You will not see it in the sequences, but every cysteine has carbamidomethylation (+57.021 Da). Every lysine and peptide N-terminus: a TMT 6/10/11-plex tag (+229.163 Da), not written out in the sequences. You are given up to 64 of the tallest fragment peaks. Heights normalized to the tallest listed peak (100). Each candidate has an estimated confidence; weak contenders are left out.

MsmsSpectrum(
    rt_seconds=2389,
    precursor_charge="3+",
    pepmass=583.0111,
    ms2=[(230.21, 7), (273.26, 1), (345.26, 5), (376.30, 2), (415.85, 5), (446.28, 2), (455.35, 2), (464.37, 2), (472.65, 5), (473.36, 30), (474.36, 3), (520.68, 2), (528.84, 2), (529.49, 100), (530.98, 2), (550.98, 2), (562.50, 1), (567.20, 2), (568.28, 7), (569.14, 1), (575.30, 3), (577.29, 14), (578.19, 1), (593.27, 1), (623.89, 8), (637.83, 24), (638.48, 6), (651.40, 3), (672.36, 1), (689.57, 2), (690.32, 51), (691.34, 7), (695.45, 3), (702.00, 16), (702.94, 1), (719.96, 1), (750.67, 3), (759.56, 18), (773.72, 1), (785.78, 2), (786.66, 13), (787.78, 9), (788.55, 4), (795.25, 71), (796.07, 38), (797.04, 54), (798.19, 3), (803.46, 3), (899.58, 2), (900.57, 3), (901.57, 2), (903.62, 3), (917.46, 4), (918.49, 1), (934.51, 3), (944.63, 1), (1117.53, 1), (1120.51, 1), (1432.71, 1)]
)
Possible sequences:
1. DTEDINKPK (very strong, 99%)
Formula: C68[13C]12H134N15[15N]3O24
Precursor mass error: -1.0 ppm
Intensity explained: 49%
Backbone bonds with an ion: 8 of 8
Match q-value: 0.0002
Species: Homo sapiens
Observed mass: 1746.011 Da
Stretches of unproven order: none
Interpreted peaks: b1 345.26; y1 376.30; y3²⁺ 415.85; b2 446.28; y2 473.36; y2 M+1 474.36; y5²⁺ 529.49; b3 575.30; parent-H2O³⁺ 577.29; b7²⁺ 637.83; y7²⁺ 651.40; b4 690.32; b4 M+1 691.34; y8²⁺ 702.00; b5 803.46; b6 917.46; b6 M+1 918.49; y4 944.63

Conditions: Sample origin: Homo sapiens. The sample: fraction: 17. The protease here was trypsin. Spectra were recorded on Orbitrap Fusion Lumos using CID fragmentation. Fragment tolerance: 0.5 m/z.